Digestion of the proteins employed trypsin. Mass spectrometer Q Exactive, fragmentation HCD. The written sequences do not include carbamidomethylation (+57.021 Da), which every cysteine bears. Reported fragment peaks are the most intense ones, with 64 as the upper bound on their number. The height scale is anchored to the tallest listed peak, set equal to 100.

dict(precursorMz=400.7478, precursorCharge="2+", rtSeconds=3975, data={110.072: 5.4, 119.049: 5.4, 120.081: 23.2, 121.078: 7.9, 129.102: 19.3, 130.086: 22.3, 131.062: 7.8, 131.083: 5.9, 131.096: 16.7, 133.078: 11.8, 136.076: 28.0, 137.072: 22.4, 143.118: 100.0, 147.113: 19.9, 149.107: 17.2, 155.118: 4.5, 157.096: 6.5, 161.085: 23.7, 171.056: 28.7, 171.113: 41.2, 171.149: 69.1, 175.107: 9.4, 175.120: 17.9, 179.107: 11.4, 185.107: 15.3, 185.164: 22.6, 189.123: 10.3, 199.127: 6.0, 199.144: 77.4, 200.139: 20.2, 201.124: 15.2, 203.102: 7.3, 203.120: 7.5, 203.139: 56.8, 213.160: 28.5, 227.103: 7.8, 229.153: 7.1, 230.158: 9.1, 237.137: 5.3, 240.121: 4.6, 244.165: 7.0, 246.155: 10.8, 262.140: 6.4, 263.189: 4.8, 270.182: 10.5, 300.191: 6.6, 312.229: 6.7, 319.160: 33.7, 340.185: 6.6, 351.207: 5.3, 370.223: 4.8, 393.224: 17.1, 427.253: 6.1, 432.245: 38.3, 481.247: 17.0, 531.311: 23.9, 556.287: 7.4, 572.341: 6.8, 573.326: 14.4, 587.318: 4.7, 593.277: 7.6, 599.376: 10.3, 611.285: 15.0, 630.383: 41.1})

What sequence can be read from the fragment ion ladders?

The precursor ion at m/z 400.7478 carries charge 2+, so its neutral mass is 799.481 Da.

The y-ion series, read from the C-terminus, with a start of 19.018 (water plus a proton):
y1 147.113: +128.095 = K
y2 262.140: +115.027 = D
y3 319.160: +57.020 = G
y4 432.245: +113.085 = L/I
y5 531.311: +99.066 = V
y6 630.383: +99.072 = V
What is left from the last y ion to MH+: 170.11 = maybe A + V, or G + L/I; order not shown

From the N-terminus, the b series, with one proton (1.007) as its origin:
b2 171.113: +170.106 = maybe A + V, or G + L/I; order not shown
b3 270.182: +99.069 = V

So far the sequence reads <170.106>VVLGDK, with masses in place of the unread parts. Each L may be isoleucine.

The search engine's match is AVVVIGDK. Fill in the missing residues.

Gap 170.106 -> AV (170.106)
Total: 799.480 Da calculated, 799.481 Da from the precursor.

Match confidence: very strong
Interpreted peaks: y1-H2O 129.102, y1-NH3 130.086, a2 143.118, y1 147.113, b2 171.113, y2 262.140, b3 270.182, int VVI 312.229, y3 319.160, y4 432.245, y5 531.311, y6 630.383